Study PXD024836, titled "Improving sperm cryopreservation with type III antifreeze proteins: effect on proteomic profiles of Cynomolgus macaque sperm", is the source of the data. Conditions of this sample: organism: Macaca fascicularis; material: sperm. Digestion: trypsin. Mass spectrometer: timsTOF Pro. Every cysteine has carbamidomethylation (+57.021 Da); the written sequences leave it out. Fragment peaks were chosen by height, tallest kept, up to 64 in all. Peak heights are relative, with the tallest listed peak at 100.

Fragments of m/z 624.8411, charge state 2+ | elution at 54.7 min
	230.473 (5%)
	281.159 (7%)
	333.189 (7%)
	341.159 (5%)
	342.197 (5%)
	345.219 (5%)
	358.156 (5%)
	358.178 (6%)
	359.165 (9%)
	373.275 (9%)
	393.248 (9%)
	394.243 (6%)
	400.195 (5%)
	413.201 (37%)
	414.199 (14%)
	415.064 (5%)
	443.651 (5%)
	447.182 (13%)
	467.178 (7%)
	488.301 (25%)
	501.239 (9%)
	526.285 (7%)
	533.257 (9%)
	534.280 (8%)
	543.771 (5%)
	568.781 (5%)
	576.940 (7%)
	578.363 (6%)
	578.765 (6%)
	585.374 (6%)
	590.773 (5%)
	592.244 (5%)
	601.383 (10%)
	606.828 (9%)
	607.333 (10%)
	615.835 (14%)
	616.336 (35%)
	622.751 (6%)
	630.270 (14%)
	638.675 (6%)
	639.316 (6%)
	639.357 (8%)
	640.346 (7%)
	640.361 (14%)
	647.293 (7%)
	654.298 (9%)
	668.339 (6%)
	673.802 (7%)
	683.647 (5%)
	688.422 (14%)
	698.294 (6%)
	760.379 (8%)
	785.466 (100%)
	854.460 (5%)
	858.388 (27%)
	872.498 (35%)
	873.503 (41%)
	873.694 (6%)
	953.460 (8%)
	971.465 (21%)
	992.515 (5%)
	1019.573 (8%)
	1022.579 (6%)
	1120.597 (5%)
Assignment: QTFSPSIDILK
Conf.: 99%
Mods: none
Elemental formula: C57H93N13O18
Calculated monoisotopic mass: 1247.6762 Da
Intensity explained: 47%
Backbone bonds with an ion: 8 of 10
Measured neutral mass: 1247.668 Da
Specificity: one end was not made by the enzyme
Order not fixed by the main ion series: I9-K11
Peak labels:
	230.473 (5%) = ?
	281.159 (7%) = ?
	333.189 (7%) = ?
	341.159 (5%) = ?
	342.197 (5%) = int IDI
	345.219 (5%) = ?
	358.156 (5%) = ?
	358.178 (6%) = ?
	359.165 (9%) = b3-H2O
	373.275 (9%) = y3
	393.248 (9%) = ?
	394.243 (6%) = ?
	400.195 (5%) = ?
	413.201 (37%) = int PSID
	414.199 (14%) = ?
	415.064 (5%) = ?
	443.651 (5%) = ?
	447.182 (13%) = b4-NH3
	467.178 (7%) = ?
	488.301 (25%) = y4
	501.239 (9%) = ?
	526.285 (7%) = ?
	533.257 (9%) = ?
	534.280 (8%) = ?
	543.771 (5%) = ?
	568.781 (5%) = ?
	576.940 (7%) = ?
	578.363 (6%) = ?
	578.765 (6%) = ?
	585.374 (6%) = ?
	590.773 (5%) = ?
	592.244 (5%) = ?
	601.383 (10%) = y5
	606.828 (9%) = ?
	607.333 (10%) = ?
	615.835 (14%) = prec-H2O²⁺
	616.336 (35%) = ?
	622.751 (6%) = ?
	630.270 (14%) = b6-H2O
	638.675 (6%) = ?
	639.316 (6%) = ?
	639.357 (8%) = ?
	640.346 (7%) = ?
	640.361 (14%) = ?
	647.293 (7%) = ?
	654.298 (9%) = ?
	668.339 (6%) = ?
	673.802 (7%) = ?
	683.647 (5%) = ?
	688.422 (14%) = y6
	698.294 (6%) = ?
	760.379 (8%) = ?
	785.466 (100%) = y7
	854.460 (5%) = ?
	858.388 (27%) = b8-H2O
	872.498 (35%) = y8
	873.503 (41%) = ?
	873.694 (6%) = ?
	953.460 (8%) = ?
	971.465 (21%) = b9-H2O
	992.515 (5%) = ?
	1019.573 (8%) = y9
	1022.579 (6%) = ?
	1120.597 (5%) = y10